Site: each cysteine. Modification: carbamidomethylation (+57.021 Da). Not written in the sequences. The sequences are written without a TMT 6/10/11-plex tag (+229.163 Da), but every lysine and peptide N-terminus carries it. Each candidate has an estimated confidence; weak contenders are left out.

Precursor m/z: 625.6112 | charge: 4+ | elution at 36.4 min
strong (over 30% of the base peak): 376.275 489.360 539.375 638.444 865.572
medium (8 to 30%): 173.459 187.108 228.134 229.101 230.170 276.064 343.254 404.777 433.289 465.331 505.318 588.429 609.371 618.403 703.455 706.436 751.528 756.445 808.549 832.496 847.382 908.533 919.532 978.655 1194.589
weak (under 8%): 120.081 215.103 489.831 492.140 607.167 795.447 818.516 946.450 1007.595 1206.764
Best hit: LPVVIGGLLDVDCSEDVIK
Confidence: 0.99
Modified residues: only the fixed ones
Formula: C106[13C]8H193N23[15N]2O34S
Theoretical neutral mass: 2498.4072 Da
Intensity explained: 74%
Cleavages seen: 15 of 18
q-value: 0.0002
Organism: Homo sapiens
Stretches of unproven order: P2-V3, L9-D10, D12-C13
Peak labels:
| m/z | ion |
|---|---|
| 187.108 | internal DV-CO |
| 215.103 | internal DV |
| 228.134 | internal IGG |
| 230.170 | intact tag |
| 276.064 | internal DC |
| 343.254 | b1 |
| 376.275 | y1 |
| 489.360 | y2 |
| 492.140 | internal DCSE |
| 539.375 | b3 |
| 588.429 | y3 |
| 638.444 | b4 |
| 703.455 | y4 |
| 751.528 | b5 |
| 808.549 | b6 |
| 832.496 | y5 |
| 865.572 | b7 |
| 919.532 | y6 |
| 978.655 | b8 |
| 1194.589 | y8 |
| 1206.764 | b10 |
Likely interfering peptide: DICNDVLSLLEK [z=3] - y2 505.318, y3 618.403, y5 818.516, b5 847.382, b6 946.450

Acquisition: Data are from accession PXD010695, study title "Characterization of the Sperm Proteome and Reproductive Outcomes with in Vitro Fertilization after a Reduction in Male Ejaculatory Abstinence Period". Sample from Homo sapiens. The sample: material: sperm from semen; clinical group: normal. Proteolysis was carried out with trypsin. Fragment spectra were generated by HCD and measured on Orbitrap Fusion.